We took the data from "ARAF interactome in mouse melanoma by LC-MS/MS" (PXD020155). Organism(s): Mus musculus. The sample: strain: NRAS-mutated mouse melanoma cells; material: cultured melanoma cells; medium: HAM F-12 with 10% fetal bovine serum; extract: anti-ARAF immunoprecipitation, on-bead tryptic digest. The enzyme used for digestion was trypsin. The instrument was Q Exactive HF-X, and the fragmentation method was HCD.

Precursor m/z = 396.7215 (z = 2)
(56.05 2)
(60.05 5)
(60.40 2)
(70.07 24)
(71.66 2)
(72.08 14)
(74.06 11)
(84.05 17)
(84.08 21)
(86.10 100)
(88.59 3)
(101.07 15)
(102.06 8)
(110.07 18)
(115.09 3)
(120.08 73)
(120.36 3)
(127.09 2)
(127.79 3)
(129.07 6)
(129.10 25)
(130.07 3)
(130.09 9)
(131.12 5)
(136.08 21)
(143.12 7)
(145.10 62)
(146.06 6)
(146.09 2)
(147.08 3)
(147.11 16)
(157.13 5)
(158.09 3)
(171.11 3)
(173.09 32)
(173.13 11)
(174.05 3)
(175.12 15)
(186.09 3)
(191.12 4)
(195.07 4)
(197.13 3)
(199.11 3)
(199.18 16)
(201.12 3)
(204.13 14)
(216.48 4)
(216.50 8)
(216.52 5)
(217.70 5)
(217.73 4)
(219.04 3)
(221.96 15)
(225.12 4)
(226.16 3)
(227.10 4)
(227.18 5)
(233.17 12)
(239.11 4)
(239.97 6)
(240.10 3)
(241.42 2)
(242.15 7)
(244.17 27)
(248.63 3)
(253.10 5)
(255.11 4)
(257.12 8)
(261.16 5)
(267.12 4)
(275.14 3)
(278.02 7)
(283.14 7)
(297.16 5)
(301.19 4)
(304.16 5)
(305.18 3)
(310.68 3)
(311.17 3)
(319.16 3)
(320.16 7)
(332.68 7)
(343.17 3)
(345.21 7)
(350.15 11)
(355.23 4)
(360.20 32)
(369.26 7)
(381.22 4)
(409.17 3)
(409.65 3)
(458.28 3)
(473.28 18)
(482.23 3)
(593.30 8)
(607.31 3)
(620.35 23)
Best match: TAFLGQR
Conf.: fairly high, 85%
Could also be: none
Modifications: none
Molecular formula: C35H57N11O10
Calculated monoisotopic mass: 791.4290 Da
Error: -0.7 ppm
Share of listed intensity explained: 47%
Bonds covered: 4 of 6
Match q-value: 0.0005
Source protein: Myotubularin-related protein 13 (Sbf2, E9PXF8)
Position in protein: 390-396
Protein's organism: Mus musculus
Neutral mass: 791.428 Da
Marked peaks: {"175.12": "y1", "360.20": "y3", "473.28": "y4", "620.35": "y5", "310.68": "y5++", "173.09": "b2", "320.16": "b3", "158.09": "y1-NH3", "343.17": "y3-NH3", "74.06": "a1", "145.10": "a2", "143.12": "LG-CO internal", "171.11": "LG internal", "186.09": "GQ internal", "233.17": "FL-CO internal", "261.16": "FL internal", "84.05": "imm Q-NH3", "86.10": "imm L/I", "101.07": "imm Q", "120.08": "imm F"}